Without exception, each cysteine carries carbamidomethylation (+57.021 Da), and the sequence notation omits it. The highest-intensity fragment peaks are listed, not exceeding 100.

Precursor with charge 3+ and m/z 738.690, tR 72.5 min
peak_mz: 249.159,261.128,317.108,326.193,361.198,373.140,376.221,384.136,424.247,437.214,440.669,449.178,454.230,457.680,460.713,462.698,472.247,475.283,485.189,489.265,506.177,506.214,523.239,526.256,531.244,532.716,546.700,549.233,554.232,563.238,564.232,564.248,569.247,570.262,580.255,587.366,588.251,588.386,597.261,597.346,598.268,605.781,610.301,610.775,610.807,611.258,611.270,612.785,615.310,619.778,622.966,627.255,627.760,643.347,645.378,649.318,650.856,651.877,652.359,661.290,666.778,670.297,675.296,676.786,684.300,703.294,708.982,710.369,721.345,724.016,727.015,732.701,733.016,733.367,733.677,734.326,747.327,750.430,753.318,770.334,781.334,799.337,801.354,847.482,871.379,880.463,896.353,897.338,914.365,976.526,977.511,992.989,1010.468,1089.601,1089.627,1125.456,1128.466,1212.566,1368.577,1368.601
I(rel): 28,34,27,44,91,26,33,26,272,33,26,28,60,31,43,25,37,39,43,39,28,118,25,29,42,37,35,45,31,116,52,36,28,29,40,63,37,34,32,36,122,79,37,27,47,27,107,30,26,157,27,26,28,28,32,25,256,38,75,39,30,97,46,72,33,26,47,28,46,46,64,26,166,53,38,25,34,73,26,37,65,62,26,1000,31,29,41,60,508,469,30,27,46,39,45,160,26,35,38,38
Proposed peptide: unknown
Measured neutral mass: 2213.048 Da

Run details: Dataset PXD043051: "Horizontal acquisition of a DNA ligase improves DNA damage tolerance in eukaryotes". organism=Adineta vaga. Sample details: material: whole animal soluble protein extract. Digestion: trypsin. Instrument for these spectra: timsTOF Pro.